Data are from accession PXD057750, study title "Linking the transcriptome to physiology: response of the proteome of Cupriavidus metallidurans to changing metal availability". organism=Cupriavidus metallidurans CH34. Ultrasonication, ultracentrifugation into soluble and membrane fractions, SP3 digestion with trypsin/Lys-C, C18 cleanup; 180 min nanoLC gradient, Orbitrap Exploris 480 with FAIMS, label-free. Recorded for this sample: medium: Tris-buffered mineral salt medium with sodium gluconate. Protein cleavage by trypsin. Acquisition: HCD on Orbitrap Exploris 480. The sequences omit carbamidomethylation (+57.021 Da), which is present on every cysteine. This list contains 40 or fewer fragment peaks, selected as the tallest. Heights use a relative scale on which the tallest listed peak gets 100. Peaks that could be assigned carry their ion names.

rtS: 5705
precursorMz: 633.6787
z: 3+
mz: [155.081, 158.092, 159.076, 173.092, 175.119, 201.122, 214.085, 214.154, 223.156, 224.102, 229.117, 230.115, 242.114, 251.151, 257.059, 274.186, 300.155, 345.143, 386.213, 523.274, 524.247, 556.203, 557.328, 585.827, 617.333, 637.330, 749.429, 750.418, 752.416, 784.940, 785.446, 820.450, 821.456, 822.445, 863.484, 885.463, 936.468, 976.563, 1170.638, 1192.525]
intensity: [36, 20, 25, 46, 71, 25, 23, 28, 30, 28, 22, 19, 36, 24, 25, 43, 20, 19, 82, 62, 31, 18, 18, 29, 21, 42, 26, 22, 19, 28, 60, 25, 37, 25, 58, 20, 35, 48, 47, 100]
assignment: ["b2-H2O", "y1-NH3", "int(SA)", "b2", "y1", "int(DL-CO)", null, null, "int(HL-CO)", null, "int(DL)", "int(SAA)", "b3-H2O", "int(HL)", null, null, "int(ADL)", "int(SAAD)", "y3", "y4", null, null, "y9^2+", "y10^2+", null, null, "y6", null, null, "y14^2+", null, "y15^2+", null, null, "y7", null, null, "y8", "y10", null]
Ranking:
- ATSAADLVGHLNLIHPNR (99%)
Modifications: none
Bonds covered: 11 of 17
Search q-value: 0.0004
Protein match: HPr kinase/phosphorylase (hprK, Q1LRP1)
Position in protein: 42-59
Protein's organism: Cupriavidus metallidurans
Precursor neutral mass: 1898.014 Da
Specificity: one end was not made by the enzyme
Residues the ladder does not order: A1-T2, A5-V8, P16-N17